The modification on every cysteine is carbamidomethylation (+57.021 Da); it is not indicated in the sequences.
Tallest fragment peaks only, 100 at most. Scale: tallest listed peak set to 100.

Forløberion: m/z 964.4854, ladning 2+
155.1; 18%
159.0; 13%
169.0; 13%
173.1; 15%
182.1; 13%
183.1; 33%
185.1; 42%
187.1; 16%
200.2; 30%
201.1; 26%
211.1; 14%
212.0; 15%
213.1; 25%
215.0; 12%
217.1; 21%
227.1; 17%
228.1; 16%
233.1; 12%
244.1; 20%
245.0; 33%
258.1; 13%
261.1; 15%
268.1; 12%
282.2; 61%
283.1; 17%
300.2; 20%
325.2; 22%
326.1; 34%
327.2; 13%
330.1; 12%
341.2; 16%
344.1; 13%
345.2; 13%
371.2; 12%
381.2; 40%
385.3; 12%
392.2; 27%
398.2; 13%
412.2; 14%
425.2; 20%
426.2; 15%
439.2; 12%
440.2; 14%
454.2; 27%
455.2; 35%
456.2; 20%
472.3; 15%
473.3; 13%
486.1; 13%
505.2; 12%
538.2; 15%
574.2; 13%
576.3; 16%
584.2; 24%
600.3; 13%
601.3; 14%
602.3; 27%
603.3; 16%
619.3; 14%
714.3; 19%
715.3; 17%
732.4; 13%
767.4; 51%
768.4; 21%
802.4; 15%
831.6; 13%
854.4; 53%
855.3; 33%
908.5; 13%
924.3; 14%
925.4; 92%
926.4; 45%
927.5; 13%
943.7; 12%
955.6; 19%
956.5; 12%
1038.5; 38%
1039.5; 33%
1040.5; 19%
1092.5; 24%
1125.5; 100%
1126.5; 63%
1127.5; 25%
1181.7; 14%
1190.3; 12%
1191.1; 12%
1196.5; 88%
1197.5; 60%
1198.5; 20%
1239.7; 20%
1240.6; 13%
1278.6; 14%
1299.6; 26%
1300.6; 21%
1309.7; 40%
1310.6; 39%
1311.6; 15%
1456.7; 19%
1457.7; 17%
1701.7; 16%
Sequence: QVDEFLASIASPSSDVPR[+10.0083], 0.99
Modifications: a heavy SILAC label on R18
Formula: C77[13C]6H132N18[15N]4O30
Theoretical neutral mass: 1926.9562 Da
Mass error: +0.0 ppm
Intensity explained: 51%
From protein: Inositol hexakisphosphate and diphosphoinositol-pentakisphosphate kinase 2 (PPIP5K2, O43314)
Location: 1142-1159
Protein's organism: Homo sapiens
Precursor neutral mass: 1926.956 Da
Residues whose order the peaks leave open: Q1-V2, D3-E4, P12-D15
Peak identities: 185.1 -> y1 +R[+10.0083], 282.2 -> y2 +P, 381.2 -> y3 +V, 767.4 -> y7, 854.4 -> y8 +S, 925.4 -> y9 +A, 1038.5 -> y10 +I, 1125.5 -> y11 +S, 1196.5 -> y12 +A, 1309.7 -> y13 +L, 1456.7 -> y14 +F, 228.1 -> b2 +QV, 472.3 -> b4 +DE, 619.3 -> b5 +F, 732.4 -> b6 +L, 211.1 -> b2-17, 325.2 -> b3-18, 326.1 -> b3-17, 455.2 -> b4-17, 601.3 -> b5-18, 602.3 -> b5-17, 714.3 -> b6-18, 200.2 -> a2, 454.2 -> b4-18 or y9-18^2, 955.6 -> p-18^2, 768.4 -> y7+i, 855.3 -> y8+i, 926.4 -> y9+i, 1126.5 -> y11+i, 1197.5 -> y12+i, 1310.6 -> y13+i, 1457.7 -> y14+i

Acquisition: Species sampled: Homo sapiens. Instrument of acquisition: Orbitrap Fusion. MS2 resolution: low (0.5 m/z tolerance).